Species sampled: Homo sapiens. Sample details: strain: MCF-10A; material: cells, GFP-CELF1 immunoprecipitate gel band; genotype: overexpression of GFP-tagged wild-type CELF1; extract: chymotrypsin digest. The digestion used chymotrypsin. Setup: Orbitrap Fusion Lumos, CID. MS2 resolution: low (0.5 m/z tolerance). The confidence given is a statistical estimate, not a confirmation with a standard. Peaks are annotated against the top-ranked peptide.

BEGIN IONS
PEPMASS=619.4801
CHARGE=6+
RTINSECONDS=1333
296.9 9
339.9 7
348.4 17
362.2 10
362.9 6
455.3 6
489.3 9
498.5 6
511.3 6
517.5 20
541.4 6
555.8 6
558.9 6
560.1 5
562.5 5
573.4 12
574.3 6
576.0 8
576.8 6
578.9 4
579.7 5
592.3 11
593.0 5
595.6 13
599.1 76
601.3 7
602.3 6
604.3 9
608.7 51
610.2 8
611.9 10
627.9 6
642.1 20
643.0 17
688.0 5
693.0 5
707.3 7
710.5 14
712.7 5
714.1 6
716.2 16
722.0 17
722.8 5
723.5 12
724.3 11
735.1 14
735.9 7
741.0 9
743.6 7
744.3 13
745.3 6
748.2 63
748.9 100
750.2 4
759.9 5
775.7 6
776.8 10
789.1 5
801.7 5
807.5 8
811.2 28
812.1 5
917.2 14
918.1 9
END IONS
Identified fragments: {"362.2": "b6++", "489.3": "y8++", "511.3": "b4", "573.4": "b10++", "592.3": "b5-H2O", "610.2": "b5", "611.9": "y16+++", "642.1": "b11++", "722.0": "b19+++", "723.5": "b6", "741.0": "y19+++", "807.5": "y6", "811.2": "b14++ or y21+++", "917.2": "y16++"}
Match: HNMKVLPGMHHPIQMKPADSEKNNAVEDRKLF
Certainty: 0.90
Monoisotopic mass: 3710.8596 Da; Mass error: -6.1 ppm; Matched intensity: 21%; Bonds covered: 10 of 31; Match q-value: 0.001; Source protein: CUGBP Elav-like family member 1 (CELF1, Q92879); Neutral mass: 3710.837 Da; Residues the ladder does not order: H1-K4, P7-H10, P12-I13, Q14-K16, P17-D19, S20-N24, A25-V26, E27-F32